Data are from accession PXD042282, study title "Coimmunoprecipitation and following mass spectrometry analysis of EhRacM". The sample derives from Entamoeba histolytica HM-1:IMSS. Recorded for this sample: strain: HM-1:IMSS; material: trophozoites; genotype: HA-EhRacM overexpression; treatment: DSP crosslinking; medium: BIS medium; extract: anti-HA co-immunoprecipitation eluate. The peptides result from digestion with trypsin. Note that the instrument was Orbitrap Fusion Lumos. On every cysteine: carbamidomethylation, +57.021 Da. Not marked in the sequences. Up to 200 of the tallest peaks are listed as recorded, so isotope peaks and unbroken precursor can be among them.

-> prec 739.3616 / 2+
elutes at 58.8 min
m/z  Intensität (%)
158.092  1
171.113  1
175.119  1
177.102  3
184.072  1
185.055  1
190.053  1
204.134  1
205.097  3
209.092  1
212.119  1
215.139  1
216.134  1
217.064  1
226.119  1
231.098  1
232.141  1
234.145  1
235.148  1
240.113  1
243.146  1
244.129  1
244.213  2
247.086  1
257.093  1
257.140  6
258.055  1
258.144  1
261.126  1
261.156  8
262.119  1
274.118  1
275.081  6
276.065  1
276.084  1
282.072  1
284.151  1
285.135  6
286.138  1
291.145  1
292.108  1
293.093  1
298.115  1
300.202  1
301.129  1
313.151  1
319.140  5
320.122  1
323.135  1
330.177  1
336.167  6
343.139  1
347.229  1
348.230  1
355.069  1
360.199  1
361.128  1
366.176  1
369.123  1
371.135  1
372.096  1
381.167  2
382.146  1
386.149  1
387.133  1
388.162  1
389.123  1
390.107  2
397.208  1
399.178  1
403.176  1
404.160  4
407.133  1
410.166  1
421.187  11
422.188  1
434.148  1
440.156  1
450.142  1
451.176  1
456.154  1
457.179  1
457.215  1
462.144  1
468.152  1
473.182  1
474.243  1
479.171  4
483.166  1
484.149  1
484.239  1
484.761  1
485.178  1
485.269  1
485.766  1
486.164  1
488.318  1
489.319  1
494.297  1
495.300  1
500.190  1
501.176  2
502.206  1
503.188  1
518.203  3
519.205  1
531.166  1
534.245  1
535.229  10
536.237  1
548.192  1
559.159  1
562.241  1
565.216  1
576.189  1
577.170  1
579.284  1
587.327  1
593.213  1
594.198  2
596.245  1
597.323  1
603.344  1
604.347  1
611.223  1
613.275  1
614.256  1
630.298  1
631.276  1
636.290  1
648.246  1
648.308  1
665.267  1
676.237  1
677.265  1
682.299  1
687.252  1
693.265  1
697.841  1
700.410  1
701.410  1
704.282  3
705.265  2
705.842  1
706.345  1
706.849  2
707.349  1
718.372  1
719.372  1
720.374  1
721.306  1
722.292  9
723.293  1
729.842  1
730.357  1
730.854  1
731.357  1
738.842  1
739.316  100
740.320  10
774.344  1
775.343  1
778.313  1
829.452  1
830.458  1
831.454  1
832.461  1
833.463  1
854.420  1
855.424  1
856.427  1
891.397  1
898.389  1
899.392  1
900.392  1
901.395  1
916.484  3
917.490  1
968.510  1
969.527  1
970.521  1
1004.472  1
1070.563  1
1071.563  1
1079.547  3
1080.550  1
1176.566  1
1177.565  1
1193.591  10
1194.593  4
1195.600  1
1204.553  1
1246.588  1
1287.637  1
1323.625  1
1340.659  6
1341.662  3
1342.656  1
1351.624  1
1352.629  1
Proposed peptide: HFNYSELLNQGR
Confidence in the match: 99%
Mods: none
Elemental formula: C65H96N20O20
Calculated monoisotopic mass: 1476.7110 Da
Matched intensity: 19%
Backbone bonds with an ion: 11 of 11
Source protein: Long-chain-fatty-acid--CoA ligase, putative (EHI_188590, C4M8C0)
Location: 187-198
Taxon: Entamoeba histolytica
Measured neutral mass: 1476.709 Da
Order taken from the database: none
Peak identities: {"158.09": "y1-NH3", "175.12": "y1", "232.14": "y2", "257.14": "a2", "258.14": "a2 M+1", "285.14": "b2", "286.14": "b2 M+1", "360.20": "y3", "381.17": "b3-H2O", "382.15": "b3-NH3", "399.18": "b3", "457.22": "y4-NH3", "474.24": "y4", "534.25": "a4", "562.24": "b4", "587.33": "y5", "700.41": "y6", "701.41": "y6 M+1", "730.36": "precursor-H2O++", "730.85": "precursor-NH3++", "731.36": "precursor-NH3++ M+1", "778.31": "b6", "829.45": "y7", "830.46": "y7 M+1", "891.40": "b7", "916.48": "y8", "917.49": "y8 M+1", "1079.55": "y9", "1080.55": "y9 M+1", "1176.57": "y10-NH3", "1177.57": "y10-NH3 M+1", "1193.59": "y10", "1194.59": "y10 M+1", "1195.60": "y10 M+2", "1246.59": "b10", "1323.63": "y11-NH3", "1340.66": "y11", "1341.66": "y11 M+1", "1342.66": "y11 M+2"}